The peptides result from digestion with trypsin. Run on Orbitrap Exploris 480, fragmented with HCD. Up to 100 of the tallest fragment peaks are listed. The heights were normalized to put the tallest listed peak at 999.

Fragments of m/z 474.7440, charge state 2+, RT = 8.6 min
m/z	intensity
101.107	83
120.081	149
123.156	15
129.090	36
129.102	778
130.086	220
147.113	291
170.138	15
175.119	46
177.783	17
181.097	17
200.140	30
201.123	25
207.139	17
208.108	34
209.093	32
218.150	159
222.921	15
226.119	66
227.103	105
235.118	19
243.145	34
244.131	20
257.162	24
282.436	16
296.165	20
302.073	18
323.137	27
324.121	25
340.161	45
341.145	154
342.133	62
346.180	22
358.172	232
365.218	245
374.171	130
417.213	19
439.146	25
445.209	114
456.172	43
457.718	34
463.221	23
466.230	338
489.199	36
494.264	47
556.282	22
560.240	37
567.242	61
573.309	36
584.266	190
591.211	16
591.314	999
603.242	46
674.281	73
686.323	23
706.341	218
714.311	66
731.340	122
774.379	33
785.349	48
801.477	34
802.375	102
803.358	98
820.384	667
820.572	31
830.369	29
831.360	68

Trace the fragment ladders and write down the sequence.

Charge 2+ and m/z 474.7440 put the neutral mass of the precursor at 947.473 Da.

Reading the y ions from the C-terminus, with water plus a proton (19.018) as the start:
y1 147.113: +128.095 = K
y2 218.150: +71.037 = A
y3 365.218: +147.068 = F
y4 494.264: +129.046 = E
y5 591.314: +97.050 = P
y6 706.341: +115.027 = D
y7 820.384: +114.043 = N
From the final y ion to the whole peptide (MH+): 128.10 = K

b ions, from the N-terminus, starting at a proton (1.007):
b2 243.145: +242.138 = possibly E + L/I, or K + N (order not shown)
b3 358.172: +115.027 = D
b5 584.266: +226.094 = possibly E + P (order not shown)
b6 731.340: +147.074 = F
b7 802.375: +71.035 = A
Going from the last b ion to the whole peptide (MH+ minus water): 128.10 = K

Matched to KNDPEFAK, 947.471 Da calc.

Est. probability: 99%
Fragment annotation: 101.107: a1, 120.081: imm. F, 129.102: y1-H2O, 130.086: y1-NH3, 147.113: y1, 200.140: y2-H2O, 201.123: y2-NH3, 209.093: PE-H2O internal, 218.150: y2, 226.119: b2-NH3, 227.103: PE internal, 243.145: b2, 340.161: b3-H2O, 341.145: b3-NH3, 358.172: b3, 365.218: y3, 374.171: PEF internal, 445.209: PEFA internal, 456.172: NDPE internal, 466.230: parent-NH3++, 489.199: DPEF internal, 494.264: y4, 567.242: b5-NH3, 584.266: b5, 591.314: y5, 706.341: y6, 714.311: b6-NH3, 731.340: b6, 774.379: a7, 785.349: b7-NH3, 802.375: b7, 803.358: y7-NH3, 820.384: y7